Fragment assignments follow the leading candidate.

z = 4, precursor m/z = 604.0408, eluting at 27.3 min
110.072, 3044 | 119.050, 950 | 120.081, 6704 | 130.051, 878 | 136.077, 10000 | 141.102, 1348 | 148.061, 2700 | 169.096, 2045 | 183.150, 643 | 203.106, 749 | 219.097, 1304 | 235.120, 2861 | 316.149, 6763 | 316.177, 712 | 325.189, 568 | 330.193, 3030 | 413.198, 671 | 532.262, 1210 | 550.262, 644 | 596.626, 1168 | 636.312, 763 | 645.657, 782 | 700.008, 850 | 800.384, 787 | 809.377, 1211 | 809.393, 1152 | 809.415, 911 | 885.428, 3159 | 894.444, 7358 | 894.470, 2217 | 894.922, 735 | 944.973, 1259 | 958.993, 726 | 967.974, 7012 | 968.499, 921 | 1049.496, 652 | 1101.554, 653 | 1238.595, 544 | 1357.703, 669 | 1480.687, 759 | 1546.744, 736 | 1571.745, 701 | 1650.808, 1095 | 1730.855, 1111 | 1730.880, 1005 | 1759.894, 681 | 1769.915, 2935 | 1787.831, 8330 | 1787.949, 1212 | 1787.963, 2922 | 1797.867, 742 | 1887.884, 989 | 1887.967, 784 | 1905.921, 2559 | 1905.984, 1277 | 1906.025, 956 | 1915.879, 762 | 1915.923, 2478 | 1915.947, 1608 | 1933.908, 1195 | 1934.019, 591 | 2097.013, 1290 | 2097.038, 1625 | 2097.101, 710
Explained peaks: 148.061 = y1; 219.097 = y2; 316.149 = y3; 235.120 = b2; 550.262 = b5; 1101.554 = b10; 1546.744 = b13; 809.377 = b14(2+); 1730.855 = b15; 1787.831 = b16; 894.444 = b16(2+); 596.626 = b16(3+); 967.974 = b17(2+); 645.657 = b17(3+); 1049.496 = b18(2+); 700.008 = b18(3+); 130.051 = y1-H2O; 330.193 = b3-H2O; 532.262 = b5-H2O; 800.384 = b14-H2O(2+); 1769.915 = b16-H2O; 885.428 = b16-H2O(2+); 958.993 = b17-H2O(2+); 1759.894 = a16; 141.102 = internal-PA-CO; 169.096 = internal-PA; 413.198 = internal-PISD; 110.072 = imm(H); 120.081 = imm(F); 136.077 = imm(Y)
Likeliest peptide: HPISDHEATLRCWALGFYPAE (prob. 0.50) / HPLSDHEATLRCWALGFYPAE (prob. 0.50)

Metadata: Material from Homo sapiens was analysed. Which protease was used? None; the peptides were measured undigested. Instrument used: TripleTOF 5600.